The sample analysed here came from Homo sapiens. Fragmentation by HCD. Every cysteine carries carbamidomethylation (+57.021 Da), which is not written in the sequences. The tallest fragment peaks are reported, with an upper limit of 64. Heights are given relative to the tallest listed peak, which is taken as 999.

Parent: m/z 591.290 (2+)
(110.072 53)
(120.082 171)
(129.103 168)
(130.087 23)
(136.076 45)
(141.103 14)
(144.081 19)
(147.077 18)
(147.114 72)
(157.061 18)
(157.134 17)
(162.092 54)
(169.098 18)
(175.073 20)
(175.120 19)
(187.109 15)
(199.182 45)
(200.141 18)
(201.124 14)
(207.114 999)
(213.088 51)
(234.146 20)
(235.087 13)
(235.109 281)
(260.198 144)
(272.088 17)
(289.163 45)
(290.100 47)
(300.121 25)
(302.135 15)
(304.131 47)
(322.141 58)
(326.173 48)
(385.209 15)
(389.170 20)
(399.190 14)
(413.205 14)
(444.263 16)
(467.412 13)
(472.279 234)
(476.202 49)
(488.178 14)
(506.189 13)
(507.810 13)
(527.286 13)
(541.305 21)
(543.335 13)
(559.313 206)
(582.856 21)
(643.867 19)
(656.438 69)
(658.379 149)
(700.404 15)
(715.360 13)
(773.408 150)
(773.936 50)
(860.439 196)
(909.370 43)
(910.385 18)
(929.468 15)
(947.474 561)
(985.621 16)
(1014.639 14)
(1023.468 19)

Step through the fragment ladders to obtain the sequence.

Precursor: m/z 591.290; charge: 2+; neutral mass: 1180.565 Da.

The y ions, taken from the C-terminus, build up from water plus a proton (19.018):
y1 147.114: +128.096 = K
y2 260.198: +113.084 = L/I
y4 472.279: +212.081 = tentatively D + P, order unknown
y5 559.313: +87.034 = S
y6 658.379: +99.066 = V
y7 773.408: +115.029 = D
y8 860.439: +87.031 = S
y9 947.474: +87.035 = S
The gap from the last y ion to the whole peptide (MH+) is 234.10, which corresponds to tentatively A + Y, or F + S, or H + P, order unknown

b ladder, read from the N-terminal end, beginning with a proton (1.007):
b2 235.109: +234.102 = tentatively A + Y, or F + S, or H + P, order unknown
b3 322.141: +87.032 = S

So far the sequence reads [gap 234.102]SSDVS[gap 212.081]LK, with masses in place of the unread parts. Read L as L or I.

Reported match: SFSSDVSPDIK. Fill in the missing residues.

234.102: SF, 234.100 by calculation
212.081: PD, 212.080 by calculation
Calculated mass 1180.561 Da; observed 1180.565 Da.

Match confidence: 0.99
Annotation: 120.08 [immonium F], 129.10 [y1-H2O+], 130.09 [y1-NH3+], 147.08 [int SS-CO], 147.11 [y1+], 157.06 [int SS-H2O], 169.10 [int VS-H2O], 175.07 [int SS], 187.11 [int VS], 207.11 [a2+], 213.09 [int PD], 235.11 [b2+], 260.20 [y2+], 272.09 [int SSD-H2O], 290.10 [int SSD], 300.12 [int SPD], 302.14 [int SDV], 304.13 [b3-H2O+], 322.14 [b3+], 326.17 [int PDI], 389.17 [int SSDV], 399.19 [int DVSP], 413.21 [int SPDI], 472.28 [y4+], 506.19 [b5-H2O+], 541.31 [y5-H2O+], 559.31 [y5+], 658.38 [y6+], 773.41 [y7+], 860.44 [y8+], 929.47 [y9-H2O+], 947.47 [y9+]